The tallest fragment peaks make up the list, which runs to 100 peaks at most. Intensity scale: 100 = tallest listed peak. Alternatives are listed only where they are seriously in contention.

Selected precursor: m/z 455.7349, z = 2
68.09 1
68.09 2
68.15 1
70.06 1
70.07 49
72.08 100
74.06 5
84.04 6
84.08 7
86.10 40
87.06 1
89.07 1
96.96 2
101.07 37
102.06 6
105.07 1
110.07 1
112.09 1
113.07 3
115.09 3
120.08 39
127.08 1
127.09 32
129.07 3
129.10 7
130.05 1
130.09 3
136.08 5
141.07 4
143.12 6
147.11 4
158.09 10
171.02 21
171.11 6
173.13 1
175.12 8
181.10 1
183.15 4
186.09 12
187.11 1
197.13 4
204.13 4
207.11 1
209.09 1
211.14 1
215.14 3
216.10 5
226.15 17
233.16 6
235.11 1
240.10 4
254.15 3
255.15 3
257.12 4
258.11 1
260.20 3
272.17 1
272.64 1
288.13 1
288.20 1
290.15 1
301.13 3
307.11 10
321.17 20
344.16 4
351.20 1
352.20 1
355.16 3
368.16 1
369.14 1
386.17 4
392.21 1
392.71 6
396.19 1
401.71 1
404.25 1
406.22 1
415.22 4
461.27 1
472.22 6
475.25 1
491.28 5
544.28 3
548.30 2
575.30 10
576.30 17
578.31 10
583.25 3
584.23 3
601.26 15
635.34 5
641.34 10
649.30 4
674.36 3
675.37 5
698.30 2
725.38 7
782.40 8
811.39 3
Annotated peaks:
147.11,y1 +K
260.20,y2 +L
404.25,y4 +GS
491.28,y5 +S
578.31,y6 +S
725.38,y7 +F
782.40,y8 +G
129.07,b1 +(+57.02)-A
186.09,b2 +G
129.10,y1-18
130.09,y1-17
101.07,a1
158.09,a2
84.08,imm(K-17)
86.10,imm(L/I)
120.08,imm(F)
Potential peptides:
1. (+57.02)-AGFSSGSLK, 0.70
Precursor neutral mass: 909.455 Da

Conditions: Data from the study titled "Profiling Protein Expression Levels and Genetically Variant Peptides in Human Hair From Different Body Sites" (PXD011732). The sample comes from Homo sapiens. Digestion enzyme: trypsin. Tandem mass spectra were obtained on Q Exactive by means of HCD fragmentation.